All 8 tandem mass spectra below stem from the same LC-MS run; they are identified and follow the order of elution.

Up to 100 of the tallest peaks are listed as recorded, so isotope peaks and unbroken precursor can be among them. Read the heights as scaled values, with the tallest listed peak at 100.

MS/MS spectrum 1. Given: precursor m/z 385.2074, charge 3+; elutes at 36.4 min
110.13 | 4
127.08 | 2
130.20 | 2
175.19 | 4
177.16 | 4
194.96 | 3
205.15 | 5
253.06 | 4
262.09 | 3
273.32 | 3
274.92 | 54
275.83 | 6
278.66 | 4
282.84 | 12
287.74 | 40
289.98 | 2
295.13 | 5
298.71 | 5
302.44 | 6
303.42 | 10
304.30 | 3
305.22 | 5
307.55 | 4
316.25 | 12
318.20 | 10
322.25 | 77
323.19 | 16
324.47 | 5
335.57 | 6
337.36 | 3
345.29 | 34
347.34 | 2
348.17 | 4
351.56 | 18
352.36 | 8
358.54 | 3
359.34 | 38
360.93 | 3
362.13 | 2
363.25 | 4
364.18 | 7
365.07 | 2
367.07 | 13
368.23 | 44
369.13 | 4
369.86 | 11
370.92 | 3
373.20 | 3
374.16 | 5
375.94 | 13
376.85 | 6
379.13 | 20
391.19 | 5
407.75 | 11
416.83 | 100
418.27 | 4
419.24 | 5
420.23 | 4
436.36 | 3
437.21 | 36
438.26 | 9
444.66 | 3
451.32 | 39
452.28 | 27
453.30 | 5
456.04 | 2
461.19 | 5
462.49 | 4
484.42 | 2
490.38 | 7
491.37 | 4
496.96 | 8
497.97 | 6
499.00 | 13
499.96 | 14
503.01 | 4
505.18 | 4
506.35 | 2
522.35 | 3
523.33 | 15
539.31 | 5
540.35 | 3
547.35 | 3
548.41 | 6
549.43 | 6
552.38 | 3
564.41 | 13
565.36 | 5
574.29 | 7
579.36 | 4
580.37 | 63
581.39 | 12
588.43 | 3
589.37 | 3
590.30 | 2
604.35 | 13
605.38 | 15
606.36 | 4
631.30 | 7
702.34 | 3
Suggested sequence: [TMTpro]-FAGHN[Deamidated]FR
Reliability: secure
Molecular formula: C47[13C]7H77N13[15N]2O13 | Precursor mass error: +0.2 ppm | Bond coverage: 6 of 6
Annotated peaks:
175.19  y(1)
322.25  y(2)
437.21  y(3)
574.29  y(4)
287.74  y(4)++
631.30  y(5)
316.25  y(5)++
702.34  y(6)
351.56  y(6)++
523.33  b(2)
580.37  b(3)
359.34  b(4)++
416.83  b(5)++
407.75  b(5)-H2O++
552.38  a(3)
110.13  Imm-H
438.26  y(3) isotope
581.39  b(3) isotope

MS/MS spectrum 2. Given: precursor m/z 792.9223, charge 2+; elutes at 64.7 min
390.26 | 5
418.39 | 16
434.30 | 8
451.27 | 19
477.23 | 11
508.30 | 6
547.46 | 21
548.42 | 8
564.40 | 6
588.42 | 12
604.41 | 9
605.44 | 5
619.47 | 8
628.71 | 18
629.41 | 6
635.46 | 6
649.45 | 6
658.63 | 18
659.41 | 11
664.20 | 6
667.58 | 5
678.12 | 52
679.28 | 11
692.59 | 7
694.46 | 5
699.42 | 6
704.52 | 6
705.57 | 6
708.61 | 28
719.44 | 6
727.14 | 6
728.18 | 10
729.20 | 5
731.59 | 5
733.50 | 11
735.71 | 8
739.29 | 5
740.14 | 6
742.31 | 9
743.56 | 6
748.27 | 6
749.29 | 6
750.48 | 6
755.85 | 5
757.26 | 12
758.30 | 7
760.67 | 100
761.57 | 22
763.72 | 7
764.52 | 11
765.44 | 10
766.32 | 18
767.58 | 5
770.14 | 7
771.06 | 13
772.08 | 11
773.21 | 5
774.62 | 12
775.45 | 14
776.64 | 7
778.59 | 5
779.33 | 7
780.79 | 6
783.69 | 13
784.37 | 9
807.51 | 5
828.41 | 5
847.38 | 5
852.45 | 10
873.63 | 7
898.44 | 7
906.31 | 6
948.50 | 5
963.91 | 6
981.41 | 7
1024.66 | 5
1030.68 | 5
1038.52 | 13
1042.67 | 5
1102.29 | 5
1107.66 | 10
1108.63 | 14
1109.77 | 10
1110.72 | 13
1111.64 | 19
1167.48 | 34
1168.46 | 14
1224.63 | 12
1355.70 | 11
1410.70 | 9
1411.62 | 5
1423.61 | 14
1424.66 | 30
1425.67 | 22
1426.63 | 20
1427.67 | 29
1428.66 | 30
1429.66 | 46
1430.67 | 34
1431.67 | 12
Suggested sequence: [TMTpro]-LGEENTYLWR
Reliability: probable
Molecular formula: C66[13C]7H110N16[15N]2O21 | Precursor mass error: +2.0 ppm | Bond coverage: 9 of 9 | Specificity: one end was not made by the enzyme
Annotated peaks:
852.45  y(6)
981.41  y(7)
1110.72  y(8)
1167.48  y(9)
418.39  b(1)
604.41  b(3)
733.50  b(4)
847.38  b(5)
948.50  b(6)
1111.64  b(7)
1224.63  b(8)
1410.70  b(9)
619.47  y(4)-H2O
390.26  a(1)
1168.46  y(9) isotope
1411.62  b(9) isotope

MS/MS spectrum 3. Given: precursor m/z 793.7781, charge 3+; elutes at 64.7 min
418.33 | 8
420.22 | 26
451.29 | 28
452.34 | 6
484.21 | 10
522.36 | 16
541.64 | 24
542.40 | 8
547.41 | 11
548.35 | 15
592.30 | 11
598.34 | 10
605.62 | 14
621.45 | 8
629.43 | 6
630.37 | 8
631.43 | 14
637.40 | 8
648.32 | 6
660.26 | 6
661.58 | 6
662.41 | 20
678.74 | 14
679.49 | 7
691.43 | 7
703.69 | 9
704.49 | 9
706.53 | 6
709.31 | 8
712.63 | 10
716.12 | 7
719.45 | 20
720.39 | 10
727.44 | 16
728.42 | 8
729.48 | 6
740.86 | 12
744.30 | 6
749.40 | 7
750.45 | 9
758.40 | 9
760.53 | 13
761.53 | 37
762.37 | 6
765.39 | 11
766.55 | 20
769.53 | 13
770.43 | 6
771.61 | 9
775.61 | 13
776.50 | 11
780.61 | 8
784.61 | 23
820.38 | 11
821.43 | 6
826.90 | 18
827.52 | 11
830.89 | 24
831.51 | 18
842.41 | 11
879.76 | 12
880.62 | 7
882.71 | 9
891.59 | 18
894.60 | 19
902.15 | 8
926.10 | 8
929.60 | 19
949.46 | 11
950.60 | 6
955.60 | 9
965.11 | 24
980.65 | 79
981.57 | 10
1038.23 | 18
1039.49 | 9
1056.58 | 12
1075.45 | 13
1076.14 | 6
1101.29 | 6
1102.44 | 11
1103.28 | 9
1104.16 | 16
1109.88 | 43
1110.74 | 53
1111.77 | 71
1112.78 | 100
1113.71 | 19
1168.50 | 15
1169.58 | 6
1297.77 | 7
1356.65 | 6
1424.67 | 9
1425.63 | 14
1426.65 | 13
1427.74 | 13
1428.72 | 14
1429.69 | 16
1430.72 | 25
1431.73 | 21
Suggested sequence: [TMTpro]-N[Deamidated]K[TMTpro]DDQITLDEFK[TMTpro]
Reliability: secure
Molecular formula: C87[13C]21H174N18[15N]6O34 | Precursor mass error: -1.1 ppm | Bond coverage: 8 of 11
Annotated peaks:
451.29  y(1)
598.34  y(2)
727.44  y(3)
842.41  y(4)
955.60  y(5)
1056.58  y(6)
1297.77  y(8)
980.65  y(11)++
420.22  b(1)
662.41  b(6)++
1424.67  b(7)
769.53  b(8)++
826.90  b(9)++
891.59  b(10)++
965.11  b(11)++
709.31  y(3)-H2O
949.46  b(3)-H2O
452.34  y(1) isotope
728.42  y(3) isotope

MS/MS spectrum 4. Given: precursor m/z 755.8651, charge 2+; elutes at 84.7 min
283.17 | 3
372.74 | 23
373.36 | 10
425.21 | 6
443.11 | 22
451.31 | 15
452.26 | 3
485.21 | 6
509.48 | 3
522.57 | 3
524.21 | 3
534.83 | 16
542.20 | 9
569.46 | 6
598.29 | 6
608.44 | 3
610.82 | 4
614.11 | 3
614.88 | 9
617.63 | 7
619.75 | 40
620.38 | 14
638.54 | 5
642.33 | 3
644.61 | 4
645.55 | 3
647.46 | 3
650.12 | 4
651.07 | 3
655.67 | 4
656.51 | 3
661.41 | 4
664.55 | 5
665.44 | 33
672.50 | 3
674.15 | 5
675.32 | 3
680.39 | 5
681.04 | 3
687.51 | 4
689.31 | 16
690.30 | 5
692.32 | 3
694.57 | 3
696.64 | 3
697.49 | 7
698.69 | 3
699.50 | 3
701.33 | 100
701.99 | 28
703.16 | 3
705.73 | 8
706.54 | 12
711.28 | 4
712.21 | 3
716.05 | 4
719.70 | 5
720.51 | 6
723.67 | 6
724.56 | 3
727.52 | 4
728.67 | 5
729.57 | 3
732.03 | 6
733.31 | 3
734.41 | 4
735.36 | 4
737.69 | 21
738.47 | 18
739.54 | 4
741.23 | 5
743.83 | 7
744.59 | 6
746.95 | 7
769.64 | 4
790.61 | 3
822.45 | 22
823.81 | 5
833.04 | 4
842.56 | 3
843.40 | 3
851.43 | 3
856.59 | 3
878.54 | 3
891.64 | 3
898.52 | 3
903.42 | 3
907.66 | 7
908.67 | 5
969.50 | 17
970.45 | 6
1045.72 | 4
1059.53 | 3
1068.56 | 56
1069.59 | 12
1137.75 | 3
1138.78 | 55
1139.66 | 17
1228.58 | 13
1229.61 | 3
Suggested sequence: [TMTpro]-TAMDVFVC[Carbamidomethyl]TY
Reliability: secure
Molecular formula: C61[13C]7H104N12[15N]2O20S2 | Precursor mass error: -0.8 ppm | Bond coverage: 5 of 9 | Specificity: one end was not made by the enzyme
Annotated peaks:
283.17  y(2)
443.11  y(3)
542.20  y(4)
689.31  y(5)
903.42  y(7)
608.44  b(3)
822.45  b(5)
969.50  b(6)
1068.56  b(7)
1228.58  b(8)
524.21  y(4)-H2O
690.30  y(5) isotope
970.45  b(6) isotope
1069.59  b(7) isotope
1229.61  b(8) isotope

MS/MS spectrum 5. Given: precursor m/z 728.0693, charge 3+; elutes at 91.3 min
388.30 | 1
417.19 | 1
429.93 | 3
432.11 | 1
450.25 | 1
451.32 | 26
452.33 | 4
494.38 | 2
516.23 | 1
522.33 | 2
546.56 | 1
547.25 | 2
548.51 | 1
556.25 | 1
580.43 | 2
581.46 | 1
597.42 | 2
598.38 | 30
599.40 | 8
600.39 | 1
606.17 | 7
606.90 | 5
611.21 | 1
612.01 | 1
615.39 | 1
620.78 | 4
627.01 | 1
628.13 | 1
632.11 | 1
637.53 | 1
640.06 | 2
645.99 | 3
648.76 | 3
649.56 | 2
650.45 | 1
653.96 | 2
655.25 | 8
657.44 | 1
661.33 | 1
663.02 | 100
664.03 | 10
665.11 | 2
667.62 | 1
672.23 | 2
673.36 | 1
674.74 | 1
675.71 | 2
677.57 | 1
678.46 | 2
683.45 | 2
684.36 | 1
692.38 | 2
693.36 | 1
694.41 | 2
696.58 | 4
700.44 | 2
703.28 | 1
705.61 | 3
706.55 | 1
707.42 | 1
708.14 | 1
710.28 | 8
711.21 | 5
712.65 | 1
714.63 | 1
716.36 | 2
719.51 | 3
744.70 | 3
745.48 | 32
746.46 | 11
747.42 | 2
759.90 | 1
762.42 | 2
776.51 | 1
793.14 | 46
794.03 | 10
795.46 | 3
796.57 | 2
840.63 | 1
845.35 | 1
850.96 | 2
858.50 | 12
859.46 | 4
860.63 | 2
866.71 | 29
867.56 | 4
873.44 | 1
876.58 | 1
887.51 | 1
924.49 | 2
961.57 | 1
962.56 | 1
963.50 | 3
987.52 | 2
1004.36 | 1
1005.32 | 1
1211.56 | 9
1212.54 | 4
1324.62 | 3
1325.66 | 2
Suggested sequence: [TMTpro]-N[Deamidated]YIVEDGDIIFFK[TMTpro]
Reliability: probable
Molecular formula: C91[13C]14H158N16[15N]4O29 | Precursor mass error: +0.3 ppm | Bond coverage: 6 of 12
Annotated peaks:
451.32  y(1)
598.38  y(2)
745.48  y(3)
858.50  y(4)
429.93  y(4)++
694.41  y(9)++
795.46  b(4)
1211.56  b(8)
1324.62  b(9)
663.02  b(9)++
719.51  b(10)++
793.14  b(11)++
866.71  b(12)++
597.42  b(8)-H2O++
452.33  y(1) isotope
599.40  y(2) isotope
746.46  y(3) isotope
796.57  b(4) isotope
859.46  y(4) isotope
1212.54  b(8) isotope
1325.66  b(9) isotope

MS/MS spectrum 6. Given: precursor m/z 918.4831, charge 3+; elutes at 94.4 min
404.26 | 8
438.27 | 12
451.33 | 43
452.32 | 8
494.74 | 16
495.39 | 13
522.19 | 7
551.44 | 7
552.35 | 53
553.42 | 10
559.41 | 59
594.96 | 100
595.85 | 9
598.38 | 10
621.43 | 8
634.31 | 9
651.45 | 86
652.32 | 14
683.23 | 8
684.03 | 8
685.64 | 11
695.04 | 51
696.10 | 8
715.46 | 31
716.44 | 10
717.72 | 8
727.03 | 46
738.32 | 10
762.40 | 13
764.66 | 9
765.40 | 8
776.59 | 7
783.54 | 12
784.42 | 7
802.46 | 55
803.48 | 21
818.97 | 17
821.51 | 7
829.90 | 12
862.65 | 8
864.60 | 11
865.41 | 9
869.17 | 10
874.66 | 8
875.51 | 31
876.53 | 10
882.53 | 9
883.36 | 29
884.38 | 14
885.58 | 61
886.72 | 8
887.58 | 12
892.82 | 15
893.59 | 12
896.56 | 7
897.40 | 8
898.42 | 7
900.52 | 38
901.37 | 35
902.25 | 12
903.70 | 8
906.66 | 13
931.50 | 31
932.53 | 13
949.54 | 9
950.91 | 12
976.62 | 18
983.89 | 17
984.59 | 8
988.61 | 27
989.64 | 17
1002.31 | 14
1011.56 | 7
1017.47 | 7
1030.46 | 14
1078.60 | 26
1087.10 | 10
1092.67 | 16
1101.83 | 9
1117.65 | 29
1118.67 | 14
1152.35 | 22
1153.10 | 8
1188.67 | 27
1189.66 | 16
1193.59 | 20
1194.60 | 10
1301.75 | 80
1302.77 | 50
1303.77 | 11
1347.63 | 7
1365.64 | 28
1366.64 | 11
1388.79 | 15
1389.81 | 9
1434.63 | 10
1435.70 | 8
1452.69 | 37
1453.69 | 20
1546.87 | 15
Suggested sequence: [TMTpro]-VTEQLIEAISN[Deamidated]GDFESYTK[TMTpro]
Reliability: probable
Molecular formula: C110[13C]14H195N23[15N]4O42 | Precursor mass error: -1.1 ppm | Bond coverage: 16 of 18
Annotated peaks:
451.33  y(1)
552.35  y(2)
715.46  y(3)
802.46  y(4)
931.50  y(5)
1078.60  y(6)
1193.59  y(7)
1365.64  y(9)
683.23  y(9)++
1452.69  y(10)
727.03  y(10)++
783.54  y(11)++
818.97  y(12)++
883.36  y(13)++
404.26  b(1)
634.31  b(3)
762.40  b(4)
875.51  b(5)
988.61  b(6)
1117.65  b(7)
1188.67  b(8)
594.96  b(8)++
1301.75  b(9)
651.45  b(9)++
1388.79  b(10)
695.04  b(10)++
976.62  b(15)++
1101.83  b(17)++
1152.35  b(18)++
1347.63  y(9)-H2O
874.66  y(13)-H2O++
1092.67  b(17)-H2O++
452.32  y(1) isotope
553.42  y(2) isotope
716.44  y(3) isotope
803.48  y(4) isotope
876.53  b(5) isotope
932.53  y(5) isotope
989.64  b(6) isotope
1118.67  b(7) isotope
1189.66  b(8) isotope
1194.60  y(7) isotope
1302.77  b(9) isotope
1366.64  y(9) isotope
1389.81  b(10) isotope
1453.69  y(10) isotope

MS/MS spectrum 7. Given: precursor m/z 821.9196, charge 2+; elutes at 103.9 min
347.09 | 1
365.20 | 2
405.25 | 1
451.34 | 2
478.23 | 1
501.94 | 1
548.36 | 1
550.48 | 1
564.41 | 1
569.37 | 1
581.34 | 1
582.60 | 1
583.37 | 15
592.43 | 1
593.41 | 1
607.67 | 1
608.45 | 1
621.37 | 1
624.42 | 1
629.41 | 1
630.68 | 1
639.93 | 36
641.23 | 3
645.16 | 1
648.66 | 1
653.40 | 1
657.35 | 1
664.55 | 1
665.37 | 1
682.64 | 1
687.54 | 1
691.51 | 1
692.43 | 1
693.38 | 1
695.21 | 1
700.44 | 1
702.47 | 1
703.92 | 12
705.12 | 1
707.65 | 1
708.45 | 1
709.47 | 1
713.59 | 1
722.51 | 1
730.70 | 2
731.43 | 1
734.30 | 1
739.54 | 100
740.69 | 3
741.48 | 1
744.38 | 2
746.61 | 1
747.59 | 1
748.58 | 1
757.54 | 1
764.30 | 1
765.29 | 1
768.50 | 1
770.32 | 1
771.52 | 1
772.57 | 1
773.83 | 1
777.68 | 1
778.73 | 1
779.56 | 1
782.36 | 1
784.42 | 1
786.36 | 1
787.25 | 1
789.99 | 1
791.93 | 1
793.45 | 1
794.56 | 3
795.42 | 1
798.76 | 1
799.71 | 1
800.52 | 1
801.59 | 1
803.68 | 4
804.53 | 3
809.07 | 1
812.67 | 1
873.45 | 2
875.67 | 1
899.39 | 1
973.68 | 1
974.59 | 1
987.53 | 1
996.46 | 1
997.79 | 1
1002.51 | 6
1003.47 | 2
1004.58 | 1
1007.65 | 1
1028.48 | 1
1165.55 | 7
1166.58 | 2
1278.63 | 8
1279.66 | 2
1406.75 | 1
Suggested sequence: [TMTpro]-YLYEEYLQAF
Reliability: probable
Molecular formula: C74[13C]7H112N12[15N]2O22 | Precursor mass error: -0.3 ppm | Bond coverage: 4 of 9 | Specificity: one end was not made by the enzyme
Annotated peaks:
641.23  y(5)
1002.51  b(5)
1165.55  b(6)
583.37  b(6)++
1278.63  b(7)
703.92  b(8)++
1003.47  b(5) isotope
1166.58  b(6) isotope
1279.66  b(7) isotope

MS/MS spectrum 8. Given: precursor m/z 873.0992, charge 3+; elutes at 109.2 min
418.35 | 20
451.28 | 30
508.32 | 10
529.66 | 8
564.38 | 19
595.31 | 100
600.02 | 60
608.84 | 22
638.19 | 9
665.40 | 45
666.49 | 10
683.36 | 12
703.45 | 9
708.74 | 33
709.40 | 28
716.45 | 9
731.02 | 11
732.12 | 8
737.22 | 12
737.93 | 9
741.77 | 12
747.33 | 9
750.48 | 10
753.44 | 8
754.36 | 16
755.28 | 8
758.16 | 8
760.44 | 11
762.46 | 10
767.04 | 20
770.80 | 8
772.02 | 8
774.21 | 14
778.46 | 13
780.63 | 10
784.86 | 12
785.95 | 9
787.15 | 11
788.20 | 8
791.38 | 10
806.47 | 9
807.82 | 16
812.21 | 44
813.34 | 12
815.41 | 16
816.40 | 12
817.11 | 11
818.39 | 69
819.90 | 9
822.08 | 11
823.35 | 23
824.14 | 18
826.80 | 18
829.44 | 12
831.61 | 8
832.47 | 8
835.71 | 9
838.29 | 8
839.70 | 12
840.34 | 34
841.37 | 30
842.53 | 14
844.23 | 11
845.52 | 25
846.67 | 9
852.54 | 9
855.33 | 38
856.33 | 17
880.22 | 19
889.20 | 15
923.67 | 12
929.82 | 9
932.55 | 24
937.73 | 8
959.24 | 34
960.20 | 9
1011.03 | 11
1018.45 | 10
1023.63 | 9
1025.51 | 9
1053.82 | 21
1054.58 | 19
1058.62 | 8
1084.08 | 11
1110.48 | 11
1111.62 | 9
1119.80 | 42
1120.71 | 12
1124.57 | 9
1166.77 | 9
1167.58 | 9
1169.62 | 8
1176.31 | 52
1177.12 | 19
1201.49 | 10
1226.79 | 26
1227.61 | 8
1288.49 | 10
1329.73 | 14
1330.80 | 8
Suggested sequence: [TMTpro]-LPSNVDQSALSC[Carbamidomethyl]SLSADGMLTF
Reliability: probable
Molecular formula: C105[13C]7H182N26[15N]2O39S2 | Precursor mass error: +0.8 ppm | Bond coverage: 13 of 21 | Specificity: one end was not made by the enzyme
Annotated peaks:
683.36  y(6)
754.36  y(7)
1201.49  y(11)
1288.49  y(12)
418.35  b(1)
716.45  b(4)
815.41  b(5)
1058.62  b(7)
1329.73  b(10)
708.74  b(11)++
889.20  b(14)++
932.55  b(15)++
1025.51  b(17)++
1119.80  b(19)++
1176.31  b(20)++
1226.79  b(21)++
959.24  b(16)-H2O++
665.40  b(10)++ or y(6)-H2O
755.28  y(7) isotope
1330.80  b(10) isotope

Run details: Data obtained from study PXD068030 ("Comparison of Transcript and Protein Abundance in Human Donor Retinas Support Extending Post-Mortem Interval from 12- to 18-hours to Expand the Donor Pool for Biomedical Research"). In terms of species, the sample is from Homo sapiens. Experimental condition: material: retina (macular punch inferior to fovea); mixed in multiplex: post-mortem interval 12 h and 18 h, 7 donors; fraction: high pH fraction 26% acetonitrile. Proteins were digested with trypsin. Recorded with CID fragmentation (instrument: Orbitrap Eclipse). MS2 resolution: low (0.5 m/z tolerance).